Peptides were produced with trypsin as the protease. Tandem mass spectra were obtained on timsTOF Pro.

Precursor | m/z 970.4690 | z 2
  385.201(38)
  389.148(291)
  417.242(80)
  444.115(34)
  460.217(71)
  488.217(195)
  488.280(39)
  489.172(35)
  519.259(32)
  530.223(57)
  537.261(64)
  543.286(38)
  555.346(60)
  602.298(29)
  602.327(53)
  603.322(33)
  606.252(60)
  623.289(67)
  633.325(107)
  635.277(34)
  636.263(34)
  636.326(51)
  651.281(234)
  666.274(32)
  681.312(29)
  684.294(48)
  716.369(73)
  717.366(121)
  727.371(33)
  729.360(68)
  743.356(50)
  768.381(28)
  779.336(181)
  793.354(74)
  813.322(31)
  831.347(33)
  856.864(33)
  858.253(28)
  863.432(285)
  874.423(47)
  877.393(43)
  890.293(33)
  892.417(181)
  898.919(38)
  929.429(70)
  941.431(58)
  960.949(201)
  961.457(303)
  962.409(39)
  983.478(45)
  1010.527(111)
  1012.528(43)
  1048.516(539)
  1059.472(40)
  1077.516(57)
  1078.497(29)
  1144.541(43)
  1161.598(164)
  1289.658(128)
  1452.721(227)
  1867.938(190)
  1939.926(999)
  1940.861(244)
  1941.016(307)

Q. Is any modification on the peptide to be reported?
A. The answer is no.

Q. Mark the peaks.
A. 417.242 (y3) | 488.280 (y4) | 602.327 (y5) | 716.369 (y6) | 863.432 (y7) | 1048.516 (y9) | 1161.598 (y10) | 1289.658 (y11) | 1452.721 (y12) | 389.148 (b3) | 488.217 (b4) | 651.281 (b5) | 779.336 (b6) | 892.417 (b7) | 1077.516 (b9) | 636.326 (y11-H2O++) | 874.423 (b7-H2O) | 623.289 (a5) | 961.457 (p-H2O++) | 1939.926 (p) | 519.259 (int. YQLN)

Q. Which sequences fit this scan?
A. MQEVYQLNAFNNAEIR
Estimated confidence: 99%

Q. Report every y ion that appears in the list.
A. y3, y4, y5, y6, y7, y9, y10, y11 and y12.